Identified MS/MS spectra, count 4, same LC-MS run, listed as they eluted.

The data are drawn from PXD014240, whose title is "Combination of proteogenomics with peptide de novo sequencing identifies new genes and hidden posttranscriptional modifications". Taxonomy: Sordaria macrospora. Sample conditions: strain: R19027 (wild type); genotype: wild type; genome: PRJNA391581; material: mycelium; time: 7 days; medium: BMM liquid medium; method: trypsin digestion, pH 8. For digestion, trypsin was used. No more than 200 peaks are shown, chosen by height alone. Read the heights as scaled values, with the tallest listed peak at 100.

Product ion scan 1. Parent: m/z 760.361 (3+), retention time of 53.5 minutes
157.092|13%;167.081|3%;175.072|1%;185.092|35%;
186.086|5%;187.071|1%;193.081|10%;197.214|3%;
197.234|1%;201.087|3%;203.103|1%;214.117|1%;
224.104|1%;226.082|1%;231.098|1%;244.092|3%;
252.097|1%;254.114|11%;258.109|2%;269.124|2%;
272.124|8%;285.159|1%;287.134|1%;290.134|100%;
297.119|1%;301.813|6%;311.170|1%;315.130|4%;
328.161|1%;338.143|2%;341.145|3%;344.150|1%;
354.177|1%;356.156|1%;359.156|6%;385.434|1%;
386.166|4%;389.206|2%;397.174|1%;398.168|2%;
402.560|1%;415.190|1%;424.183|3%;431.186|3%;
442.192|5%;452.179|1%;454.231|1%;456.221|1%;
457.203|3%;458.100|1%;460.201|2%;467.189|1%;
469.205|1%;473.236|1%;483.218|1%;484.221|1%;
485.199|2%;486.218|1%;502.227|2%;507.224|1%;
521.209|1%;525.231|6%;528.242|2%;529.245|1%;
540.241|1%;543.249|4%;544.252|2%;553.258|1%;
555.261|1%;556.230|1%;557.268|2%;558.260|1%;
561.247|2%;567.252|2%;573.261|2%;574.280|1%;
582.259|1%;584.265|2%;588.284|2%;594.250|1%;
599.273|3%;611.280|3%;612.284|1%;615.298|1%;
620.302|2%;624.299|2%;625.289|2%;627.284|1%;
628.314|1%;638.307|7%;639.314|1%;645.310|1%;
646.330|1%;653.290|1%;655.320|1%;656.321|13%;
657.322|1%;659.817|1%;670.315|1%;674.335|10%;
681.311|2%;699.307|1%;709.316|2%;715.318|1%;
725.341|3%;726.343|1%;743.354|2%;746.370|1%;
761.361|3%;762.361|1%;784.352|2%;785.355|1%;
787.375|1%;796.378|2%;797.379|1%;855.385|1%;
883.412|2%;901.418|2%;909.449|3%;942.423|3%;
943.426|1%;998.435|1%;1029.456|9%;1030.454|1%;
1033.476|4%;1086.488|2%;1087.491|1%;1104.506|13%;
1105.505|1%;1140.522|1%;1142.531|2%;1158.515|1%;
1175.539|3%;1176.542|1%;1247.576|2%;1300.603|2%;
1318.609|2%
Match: AGETTTLSSANAAAAAENATSVPSS
Match confidence: 90%
Alternative assignments: none found
Share of listed intensity explained: 61%
Source protein: Uncharacterized protein (SMACR_07796, A0A8S8ZLB3)
Protein positions: 63-87
Organism: Sordaria macrospora
Assigned peaks: internal PS-H2O at 167.081, y2-H2O at 175.072, internal PS at 185.092, internal AN at 186.086, internal GE at 187.071, y2 at 193.081, internal AE at 201.087, internal TT at 203.103, internal AAA at 214.117, internal EN-H2O at 226.082, internal ET at 231.098, internal EN at 244.092, b3 at 258.109, internal NAT-H2O at 269.124, y3-H2O at 272.124, internal NAT at 287.134, y3 at 290.134, internal AEN-H2O at 297.119, internal AEN at 315.130, internal ANAA at 328.161, b4-H2O at 341.145, b4 at 359.156, internal AAEN at 386.166, y4 at 389.206, b5-H2O at 442.192, b5 at 460.201, b6-H2O at 543.249, b6-H2O M+1 at 544.252, b6 at 561.247, b7-H2O at 656.321, b7-H2O M+1 at 657.322, b7 at 674.335, b8-H2O at 743.354, b10-H2O at 901.418, b11 at 1033.476, b12-H2O at 1086.488, b12-H2O M+1 at 1087.491, b12 at 1104.506, b12 M+1 at 1105.505, b13-NH3 at 1158.515, b13 at 1175.539, b13 M+1 at 1176.542, b15-NH3 at 1300.603

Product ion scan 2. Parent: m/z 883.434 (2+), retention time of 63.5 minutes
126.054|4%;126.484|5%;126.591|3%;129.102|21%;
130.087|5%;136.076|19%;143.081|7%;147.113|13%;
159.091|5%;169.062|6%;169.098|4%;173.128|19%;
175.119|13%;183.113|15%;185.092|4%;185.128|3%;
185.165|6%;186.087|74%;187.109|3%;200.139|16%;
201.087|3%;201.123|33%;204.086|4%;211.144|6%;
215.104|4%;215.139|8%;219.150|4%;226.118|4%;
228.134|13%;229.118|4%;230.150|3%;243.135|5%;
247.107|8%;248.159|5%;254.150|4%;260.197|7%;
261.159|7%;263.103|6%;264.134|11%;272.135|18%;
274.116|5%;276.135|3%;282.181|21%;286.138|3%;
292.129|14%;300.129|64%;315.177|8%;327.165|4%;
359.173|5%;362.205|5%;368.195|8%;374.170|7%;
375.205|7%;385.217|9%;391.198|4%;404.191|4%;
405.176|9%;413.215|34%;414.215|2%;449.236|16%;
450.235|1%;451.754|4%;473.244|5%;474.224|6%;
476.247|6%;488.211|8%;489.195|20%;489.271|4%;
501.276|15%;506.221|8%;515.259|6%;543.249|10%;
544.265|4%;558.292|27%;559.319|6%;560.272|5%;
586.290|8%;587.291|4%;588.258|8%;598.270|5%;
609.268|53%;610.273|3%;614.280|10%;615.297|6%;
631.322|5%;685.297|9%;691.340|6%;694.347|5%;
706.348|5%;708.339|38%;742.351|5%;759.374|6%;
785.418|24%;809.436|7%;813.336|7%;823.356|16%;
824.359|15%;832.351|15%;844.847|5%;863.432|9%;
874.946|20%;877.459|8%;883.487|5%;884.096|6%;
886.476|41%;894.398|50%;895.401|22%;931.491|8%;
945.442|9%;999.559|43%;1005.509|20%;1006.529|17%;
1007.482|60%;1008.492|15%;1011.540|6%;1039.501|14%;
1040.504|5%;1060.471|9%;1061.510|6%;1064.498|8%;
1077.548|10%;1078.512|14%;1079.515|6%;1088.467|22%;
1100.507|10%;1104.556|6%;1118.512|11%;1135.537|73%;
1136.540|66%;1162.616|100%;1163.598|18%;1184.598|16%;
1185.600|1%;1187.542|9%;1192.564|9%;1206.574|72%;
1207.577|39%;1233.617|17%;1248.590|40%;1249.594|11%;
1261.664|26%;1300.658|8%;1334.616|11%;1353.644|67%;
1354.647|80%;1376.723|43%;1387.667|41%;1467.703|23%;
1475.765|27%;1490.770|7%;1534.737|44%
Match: NANIFAGAIADVC(cam)SNTK
Match confidence: 99%
Alternative assignments: none found
Share of listed intensity explained: 44%
Source protein: Cytoskeleton assembly control protein SLA2 (SMACR_05400, A0A8S8ZMF4)
Protein positions: 717-733
Organism: Sordaria macrospora
Assigned peaks: y1-H2O at 129.102, y1-NH3 at 130.087, y1 at 147.113, b2-NH3 at 169.062, b2 at 186.087, y2-H2O at 230.150, y2 at 248.159, a3 at 272.135, internal FAG at 276.135, internal ADV at 286.138, b3 at 300.129, y3 at 362.205, internal NIF at 375.205, a4 at 385.217, b4 at 413.215, b4 M+1 at 414.215, y4 at 449.236, y4 M+1 at 450.235, b5-NH3 at 543.249, b5 at 560.272, y5 at 609.268, y5 M+1 at 610.273, b6 at 631.322, y6 at 708.339, b8-NH3 at 742.351, b8 at 759.374, y7 at 823.356, y7 M+1 at 824.359, y8 at 894.398, y8 M+1 at 895.401, y9 at 1007.482, y9 M+1 at 1008.492, y10-NH3 at 1061.510, y10 at 1078.512, y10 M+1 at 1079.515, y11-NH3 at 1118.512, y11 at 1135.537, y11 M+1 at 1136.540, y12 at 1206.574, y12 M+1 at 1207.577, y13 at 1353.644, y13 M+1 at 1354.647

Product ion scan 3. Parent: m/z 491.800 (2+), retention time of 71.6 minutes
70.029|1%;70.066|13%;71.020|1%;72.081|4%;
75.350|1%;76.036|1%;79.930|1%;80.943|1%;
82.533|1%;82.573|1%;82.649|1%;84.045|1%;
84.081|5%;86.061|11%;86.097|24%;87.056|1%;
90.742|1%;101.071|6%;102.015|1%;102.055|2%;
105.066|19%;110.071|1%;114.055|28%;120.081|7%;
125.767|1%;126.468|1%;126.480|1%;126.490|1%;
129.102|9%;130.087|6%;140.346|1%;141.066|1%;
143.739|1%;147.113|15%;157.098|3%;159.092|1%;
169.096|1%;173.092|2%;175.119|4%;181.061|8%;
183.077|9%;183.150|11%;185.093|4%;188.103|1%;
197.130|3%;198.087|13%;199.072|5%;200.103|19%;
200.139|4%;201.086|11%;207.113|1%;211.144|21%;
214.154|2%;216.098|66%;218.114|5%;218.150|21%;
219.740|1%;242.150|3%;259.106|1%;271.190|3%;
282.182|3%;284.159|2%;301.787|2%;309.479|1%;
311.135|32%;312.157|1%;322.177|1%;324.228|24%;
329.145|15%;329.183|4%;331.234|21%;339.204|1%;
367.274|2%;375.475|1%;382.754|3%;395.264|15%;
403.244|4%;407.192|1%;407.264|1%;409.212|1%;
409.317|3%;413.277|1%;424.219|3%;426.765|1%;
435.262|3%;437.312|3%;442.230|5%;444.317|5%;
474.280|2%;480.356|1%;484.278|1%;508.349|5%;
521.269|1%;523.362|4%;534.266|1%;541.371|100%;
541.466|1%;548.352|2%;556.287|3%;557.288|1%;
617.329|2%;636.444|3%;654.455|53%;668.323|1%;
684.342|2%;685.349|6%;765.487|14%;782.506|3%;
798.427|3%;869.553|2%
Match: (ac)-ASQLPLLAK
Match confidence: 99%
Alternative assignments: none found
Share of listed intensity explained: 77%
Source protein: Nudix hydrolase domain-containing protein (SMACR_00549, A0A8S8ZXD2)
Protein positions: 2-10
Organism: Sordaria macrospora
Assigned peaks: imm P at 70.066, imm Q-NH3 at 84.045, imm K-NH3 at 84.081, a1 at 86.061, imm L/I at 86.097, imm Q at 101.071, b1 at 114.055, y1-H2O at 129.102, y1-NH3 at 130.087, y1 at 147.113, a2 at 173.092, b2-H2O at 183.077, internal LP-CO at 183.150, internal SQ-CO at 188.103, internal SQ-H2O at 198.087, y2-H2O at 200.139, b2 at 201.086, internal LP at 211.144, internal QL-CO at 214.154, internal SQ at 216.098, y2 at 218.150, internal QL at 242.150, y5^2 at 271.190, b3-H2O at 311.135, internal LPL at 324.228, b3 at 329.145, internal SQL at 329.183, y3 at 331.234, internal QLP at 339.204, internal PLLA at 395.264, b4-H2O at 424.219, y8-NH3^2 at 426.765, internal LPLL at 437.312, b4 at 442.230, y4 at 444.317, b5-H2O at 521.269, y5 at 541.371, y6 at 654.455, y7-NH3 at 765.487, y7 at 782.506, y8 at 869.553

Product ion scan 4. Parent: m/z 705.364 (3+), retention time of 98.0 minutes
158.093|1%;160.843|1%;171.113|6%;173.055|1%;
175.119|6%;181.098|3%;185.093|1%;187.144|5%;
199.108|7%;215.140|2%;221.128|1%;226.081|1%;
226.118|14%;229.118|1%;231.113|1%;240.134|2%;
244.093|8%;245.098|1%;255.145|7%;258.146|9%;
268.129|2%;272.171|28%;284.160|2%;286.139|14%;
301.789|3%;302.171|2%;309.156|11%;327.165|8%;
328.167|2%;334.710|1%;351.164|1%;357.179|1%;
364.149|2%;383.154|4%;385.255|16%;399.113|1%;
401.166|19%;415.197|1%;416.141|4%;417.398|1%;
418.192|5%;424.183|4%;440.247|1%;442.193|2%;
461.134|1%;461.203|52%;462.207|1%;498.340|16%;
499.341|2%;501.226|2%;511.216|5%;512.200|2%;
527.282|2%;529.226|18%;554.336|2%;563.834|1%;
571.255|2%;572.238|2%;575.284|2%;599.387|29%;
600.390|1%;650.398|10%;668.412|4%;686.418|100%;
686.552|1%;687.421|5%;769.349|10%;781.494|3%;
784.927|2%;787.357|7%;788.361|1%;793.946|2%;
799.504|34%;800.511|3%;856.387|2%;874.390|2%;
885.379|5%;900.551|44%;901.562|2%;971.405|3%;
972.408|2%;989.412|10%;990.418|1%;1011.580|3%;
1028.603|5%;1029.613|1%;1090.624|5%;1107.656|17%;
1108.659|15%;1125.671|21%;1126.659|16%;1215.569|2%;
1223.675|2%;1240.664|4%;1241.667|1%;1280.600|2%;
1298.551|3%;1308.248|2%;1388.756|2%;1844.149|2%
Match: DGIDQPTFDPQTLSTLIPR
Match confidence: 99%
Alternative assignments: none found
Share of listed intensity explained: 84%
Source protein: Ankyrin repeat protein (SMACR_01231, A0A8S8ZIC5)
Protein positions: 200-218
Organism: Sordaria macrospora
Assigned peaks: y1-NH3 at 158.093, internal GI at 171.113, b2 at 173.055, y1 at 175.119, internal PT-H2O at 181.098, internal TL-CO at 187.144, internal PT at 199.108, internal TL at 215.140, internal QP at 226.118, internal ID at 229.118, internal DQ at 244.093, internal DQ M+1 at 245.098, y2-NH3 at 255.145, a3 at 258.146, b3-H2O at 268.129, y2 at 272.171, internal TLS-H2O at 284.160, b3 at 286.139, internal TLS at 302.171, internal QPT-H2O at 309.156, internal QPT at 327.165, internal QPT M+1 at 328.167, y6-H2O^2 at 334.710, internal IDQ at 357.179, internal TFD at 364.149, b4-H2O at 383.154, y3 at 385.255, b4 at 401.166, internal PQTL at 440.247, internal DQPT at 442.193, internal PTFD at 461.203, internal PTFD M+1 at 462.207, y4 at 498.340, y4 M+1 at 499.341, b5-H2O at 511.216, b5-NH3 at 512.200, internal PQTLS at 527.282, b5 at 529.226, y5 at 599.387, y5 M+1 at 600.390, y6-H2O at 668.412, y6 at 686.418, y6 M+1 at 687.421, y7-H2O at 781.494, y7 at 799.504, y7 M+1 at 800.511, b8-H2O at 856.387, b8 at 874.390, y8 at 900.551, y8 M+1 at 901.562, b9-H2O at 971.405, b9-H2O M+1 at 972.408, b9 at 989.412, b9 M+1 at 990.418, y9-NH3 at 1011.580, y9 at 1028.603, y9 M+1 at 1029.613, y10-H2O at 1107.656, y10-H2O M+1 at 1108.659, y10 at 1125.671, b12-NH3 at 1298.551